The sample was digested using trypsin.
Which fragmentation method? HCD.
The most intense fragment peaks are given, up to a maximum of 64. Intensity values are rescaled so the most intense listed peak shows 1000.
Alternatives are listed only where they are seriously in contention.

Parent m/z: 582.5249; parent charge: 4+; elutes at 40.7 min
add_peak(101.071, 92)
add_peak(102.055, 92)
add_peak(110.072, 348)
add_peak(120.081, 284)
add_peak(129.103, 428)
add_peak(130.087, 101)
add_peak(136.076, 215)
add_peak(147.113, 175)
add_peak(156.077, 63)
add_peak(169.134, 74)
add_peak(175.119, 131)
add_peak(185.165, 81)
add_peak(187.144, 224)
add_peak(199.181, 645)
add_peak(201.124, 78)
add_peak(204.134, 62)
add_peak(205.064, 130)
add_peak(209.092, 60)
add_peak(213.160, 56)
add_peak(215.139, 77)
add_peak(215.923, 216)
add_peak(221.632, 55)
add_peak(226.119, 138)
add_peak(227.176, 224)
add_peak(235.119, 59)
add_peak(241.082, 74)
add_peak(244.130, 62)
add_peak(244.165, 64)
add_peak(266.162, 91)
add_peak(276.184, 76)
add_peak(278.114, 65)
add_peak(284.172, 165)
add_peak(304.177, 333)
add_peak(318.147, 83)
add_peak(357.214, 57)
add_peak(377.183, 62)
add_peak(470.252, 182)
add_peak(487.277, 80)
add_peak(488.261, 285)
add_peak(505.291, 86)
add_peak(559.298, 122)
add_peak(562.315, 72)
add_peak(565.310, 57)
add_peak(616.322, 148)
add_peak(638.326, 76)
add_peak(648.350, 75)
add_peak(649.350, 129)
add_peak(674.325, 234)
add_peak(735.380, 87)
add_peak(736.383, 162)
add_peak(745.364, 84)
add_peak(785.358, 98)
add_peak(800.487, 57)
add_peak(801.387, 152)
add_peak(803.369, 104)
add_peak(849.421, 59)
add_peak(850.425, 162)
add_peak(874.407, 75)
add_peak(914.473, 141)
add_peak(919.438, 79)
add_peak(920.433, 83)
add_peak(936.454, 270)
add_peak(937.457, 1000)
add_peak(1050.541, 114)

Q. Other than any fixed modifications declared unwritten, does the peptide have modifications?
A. Yes. Mods: oxidation on M11.

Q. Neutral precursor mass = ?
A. Evaluating 4 × (m/z − 1.00728) gives 2326.070 Da.

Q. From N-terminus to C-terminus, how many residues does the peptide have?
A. 19 residues.

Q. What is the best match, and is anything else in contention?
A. RFPSQEEFKDM(ox)IEDAGFHK
ID confidence: confident

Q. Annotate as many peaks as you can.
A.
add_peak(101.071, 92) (Imm-Q)
add_peak(102.055, 92) (Imm-E)
add_peak(110.072, 348) (Imm-H)
add_peak(120.081, 284) (Imm-F)
add_peak(129.103, 428) (y1-H2O)
add_peak(130.087, 101) (y1-NH3)
add_peak(136.076, 215) (?)
add_peak(147.113, 175) (y1)
add_peak(156.077, 63) (?)
add_peak(169.134, 74) (?)
add_peak(175.119, 131) (?)
add_peak(185.165, 81) (?)
add_peak(187.144, 224) (?)
add_peak(199.181, 645) (?)
add_peak(201.124, 78) (?)
add_peak(204.134, 62) (?)
add_peak(205.064, 130) (?)
add_peak(209.092, 60) (?)
add_peak(213.160, 56) (?)
add_peak(215.139, 77) (?)
add_peak(215.923, 216) (?)
add_peak(221.632, 55) (?)
add_peak(226.119, 138) (?)
add_peak(227.176, 224) (?)
add_peak(235.119, 59) (?)
add_peak(241.082, 74) (?)
add_peak(244.130, 62) (?)
add_peak(244.165, 64) (?)
add_peak(266.162, 91) (y2-H2O)
add_peak(276.184, 76) (a2)
add_peak(278.114, 65) (?)
add_peak(284.172, 165) (y2)
add_peak(304.177, 333) (b2)
add_peak(318.147, 83) (?)
add_peak(357.214, 57) (?)
add_peak(377.183, 62) (?)
add_peak(470.252, 182) (b4-H2O)
add_peak(487.277, 80) (?)
add_peak(488.261, 285) (b4)
add_peak(505.291, 86) (?)
add_peak(559.298, 122) (y5)
add_peak(562.315, 72) (?)
add_peak(565.310, 57) (?)
add_peak(616.322, 148) (b5)
add_peak(638.326, 76) (?)
add_peak(648.350, 75) (?)
add_peak(649.350, 129) (?)
add_peak(674.325, 234) (y6)
add_peak(735.380, 87) (?)
add_peak(736.383, 162) (?)
add_peak(745.364, 84) (b6)
add_peak(785.358, 98) (y7-H2O)
add_peak(800.487, 57) (?)
add_peak(801.387, 152) (?)
add_peak(803.369, 104) (y7)
add_peak(849.421, 59) (?)
add_peak(850.425, 162) (?)
add_peak(874.407, 75) (b7)
add_peak(914.473, 141) (?)
add_peak(919.438, 79) (?)
add_peak(920.433, 83) (?)
add_peak(936.454, 270) (?)
add_peak(937.457, 1000) (?)
add_peak(1050.541, 114) (?)